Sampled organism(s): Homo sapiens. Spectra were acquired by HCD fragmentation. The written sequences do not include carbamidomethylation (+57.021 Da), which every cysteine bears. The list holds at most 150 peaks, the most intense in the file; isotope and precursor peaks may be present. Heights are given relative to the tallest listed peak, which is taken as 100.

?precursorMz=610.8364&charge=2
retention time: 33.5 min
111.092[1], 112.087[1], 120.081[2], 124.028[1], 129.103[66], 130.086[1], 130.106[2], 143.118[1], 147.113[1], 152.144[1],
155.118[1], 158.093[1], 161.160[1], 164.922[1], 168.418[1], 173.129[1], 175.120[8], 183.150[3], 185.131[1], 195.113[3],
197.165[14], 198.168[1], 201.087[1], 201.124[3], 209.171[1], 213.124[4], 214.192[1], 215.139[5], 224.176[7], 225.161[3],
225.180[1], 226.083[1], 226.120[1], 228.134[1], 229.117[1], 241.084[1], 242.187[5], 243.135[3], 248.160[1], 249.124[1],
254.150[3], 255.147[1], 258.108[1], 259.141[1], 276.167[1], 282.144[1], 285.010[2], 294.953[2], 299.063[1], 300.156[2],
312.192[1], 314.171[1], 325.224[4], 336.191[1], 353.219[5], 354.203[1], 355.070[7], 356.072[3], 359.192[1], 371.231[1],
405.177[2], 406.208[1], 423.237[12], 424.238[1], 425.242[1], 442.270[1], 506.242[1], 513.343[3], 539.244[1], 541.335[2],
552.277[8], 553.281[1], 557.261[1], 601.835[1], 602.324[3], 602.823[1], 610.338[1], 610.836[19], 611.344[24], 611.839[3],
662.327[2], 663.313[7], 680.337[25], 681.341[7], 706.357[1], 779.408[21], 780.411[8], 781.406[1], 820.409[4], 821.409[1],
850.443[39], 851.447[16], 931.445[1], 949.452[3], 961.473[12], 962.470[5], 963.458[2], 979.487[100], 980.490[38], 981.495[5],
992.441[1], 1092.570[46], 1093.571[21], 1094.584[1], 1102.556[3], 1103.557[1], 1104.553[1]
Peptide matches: {"KIEAVQEFTR": "99%"}
Modifications: none | Calculated monoisotopic mass: 1219.6561 Da | Error: +1.8 ppm | Explained intensity: 75% | Bonds covered: 9 of 9 | Neutral mass: 1219.658 Da | Residues the ladder does not order: none
Labelled peaks: imm. R-NH3 = 112.087, imm. F = 120.081, y1-NH3 = 158.093, y1 = 175.120, int EA = 201.087, a2 = 214.192, int IE-CO = 215.139, b2-H2O = 224.176, b2-NH3 = 225.161, b2-H2O isotope = 225.180, int VQ = 228.134, b2 = 242.187, int IE = 243.135, int FT = 249.124, int QE = 258.108, y2-NH3 = 259.141, y2 = 276.167, int EAV-H2O = 282.144, int EAV = 300.156, int IEA = 314.171, b3-H2O = 353.219, b3-NH3 = 354.203, b3 = 371.231, int QEF = 405.177, y3-NH3 = 406.208, y3 = 423.237, y3 isotope = 424.238, b4-NH3 = 425.242, b4 = 442.270, a5 = 513.343, b5 = 541.335, y4 = 552.277, y4 isotope = 553.281, precursor-H2O²⁺ = 601.835, precursor-NH3²⁺ = 602.324, precursor-NH3²⁺ isotope = 602.823, precursor²⁺ = 610.836, precursor²⁺ isotope = 611.344, y5-H2O = 662.327, y5-NH3 = 663.313, y5 = 680.337, y5 isotope = 681.341, y6 = 779.408, y6 isotope = 780.411, y7 = 850.443, y7 isotope = 851.447, y8-H2O = 961.473, y8-H2O isotope = 962.470, y8 = 979.487, y8 isotope = 980.490, y8 2nd isotope = 981.495, y9 = 1092.570, y9 isotope = 1093.571, y9 2nd isotope = 1094.584